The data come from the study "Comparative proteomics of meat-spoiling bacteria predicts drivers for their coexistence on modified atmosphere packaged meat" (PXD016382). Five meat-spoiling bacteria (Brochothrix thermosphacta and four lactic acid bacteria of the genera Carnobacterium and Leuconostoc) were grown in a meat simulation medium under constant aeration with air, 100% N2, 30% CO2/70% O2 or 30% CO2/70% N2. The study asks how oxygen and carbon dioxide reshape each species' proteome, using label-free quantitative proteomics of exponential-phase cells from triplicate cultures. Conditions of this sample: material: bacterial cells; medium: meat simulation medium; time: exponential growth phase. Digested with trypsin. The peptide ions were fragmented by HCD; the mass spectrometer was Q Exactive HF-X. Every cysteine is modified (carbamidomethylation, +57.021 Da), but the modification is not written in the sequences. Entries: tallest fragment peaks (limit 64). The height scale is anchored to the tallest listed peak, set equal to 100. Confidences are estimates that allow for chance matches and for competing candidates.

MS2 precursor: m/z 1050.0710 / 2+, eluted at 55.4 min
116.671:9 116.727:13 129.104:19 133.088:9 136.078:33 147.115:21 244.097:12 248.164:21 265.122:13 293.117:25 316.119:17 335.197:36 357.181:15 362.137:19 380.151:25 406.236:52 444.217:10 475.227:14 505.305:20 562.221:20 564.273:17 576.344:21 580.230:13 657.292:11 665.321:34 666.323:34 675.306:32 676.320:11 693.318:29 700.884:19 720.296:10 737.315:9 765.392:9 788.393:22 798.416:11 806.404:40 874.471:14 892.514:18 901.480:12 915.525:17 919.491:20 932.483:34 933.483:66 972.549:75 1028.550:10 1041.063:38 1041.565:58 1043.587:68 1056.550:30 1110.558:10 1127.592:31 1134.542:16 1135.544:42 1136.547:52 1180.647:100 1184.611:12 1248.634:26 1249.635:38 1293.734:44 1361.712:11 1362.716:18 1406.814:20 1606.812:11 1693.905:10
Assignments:
m/z 1180.647: y12
m/z 972.549: y10
m/z 1043.587: y11
m/z 1041.565: precursor-NH3 2+
m/z 406.236: y4
m/z 1293.734: y13
m/z 806.404: b7
m/z 1041.063: precursor-H2O 2+
m/z 335.197: y3
m/z 665.321: a6
m/z 136.078: imm. Y
m/z 675.306: b6-H2O
m/z 1127.592: b10
m/z 1056.550: b9
m/z 693.318: b6
m/z 380.151: int DYT
m/z 788.393: b7-H2O
m/z 248.164: y2
m/z 147.115: y1
m/z 576.344: y6
m/z 919.491: b8
m/z 562.221: b5-H2O
m/z 505.305: y5
m/z 1406.814: y14
m/z 129.104: y1-H2O
m/z 362.137: int DYT-H2O
m/z 892.514: y17 2+
m/z 915.525: y9
m/z 316.119: b3
m/z 580.230: b5
m/z 265.122: int YT
m/z 1184.611: b11
m/z 901.480: b8-H2O
m/z 1693.905: b16
m/z 1028.550: a9
Interpretation: EADYTLLLHAGPEIAVASTK
Confidence in the match: firm, 99%
Chemical formula: C94H151N23O31; Error: +15.6 ppm; Bond coverage: 14 of 19; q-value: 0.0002; Protein: Glutamine--fructose-6-phosphate aminotransferase [isomerizing] (glmS, A0A2X0QFP9); Residues: 383-402; Taxon: Brochothrix thermosphacta; Measured neutral mass: 2098.127 Da; Residues whose order the peaks leave open: E1-D3, Y4-T5, P12-I14